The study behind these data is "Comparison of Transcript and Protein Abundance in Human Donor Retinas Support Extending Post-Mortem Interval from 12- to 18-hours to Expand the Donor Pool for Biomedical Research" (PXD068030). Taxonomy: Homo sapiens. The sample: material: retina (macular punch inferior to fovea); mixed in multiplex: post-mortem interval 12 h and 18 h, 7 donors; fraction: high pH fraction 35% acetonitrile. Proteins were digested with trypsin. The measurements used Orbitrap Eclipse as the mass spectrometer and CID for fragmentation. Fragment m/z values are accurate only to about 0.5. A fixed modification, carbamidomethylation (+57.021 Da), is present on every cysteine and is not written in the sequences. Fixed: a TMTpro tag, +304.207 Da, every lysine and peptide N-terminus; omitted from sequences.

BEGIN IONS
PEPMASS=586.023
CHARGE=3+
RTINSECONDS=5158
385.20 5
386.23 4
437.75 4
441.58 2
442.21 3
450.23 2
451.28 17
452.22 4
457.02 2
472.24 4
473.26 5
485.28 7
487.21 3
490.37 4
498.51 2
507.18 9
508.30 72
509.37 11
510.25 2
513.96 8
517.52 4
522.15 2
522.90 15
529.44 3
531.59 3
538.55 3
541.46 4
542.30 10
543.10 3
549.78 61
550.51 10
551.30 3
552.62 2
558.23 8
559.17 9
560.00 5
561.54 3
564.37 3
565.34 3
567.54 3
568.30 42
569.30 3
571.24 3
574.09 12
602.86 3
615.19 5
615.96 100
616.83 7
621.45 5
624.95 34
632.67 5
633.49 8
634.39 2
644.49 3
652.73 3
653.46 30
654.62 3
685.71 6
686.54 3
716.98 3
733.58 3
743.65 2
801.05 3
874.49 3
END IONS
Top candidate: ILETLCTLGK (0.90)
Chemical formula: C66[13C]14H140N14[15N]4O22S; Calculated mass: 1755.0461 Da; Matched intensity: 53%; Organism: Homo sapiens
Fragment annotation: 451.28 y1 | 452.22 y1 iso1 | 508.30 y2 | 509.37 y2 iso1 | 559.17 b7-H2O++ | 568.30 b7++ | 615.96 b8-H2O++ | 621.45 y3 | 624.95 b8++ | 653.46 b9++ | 874.49 b5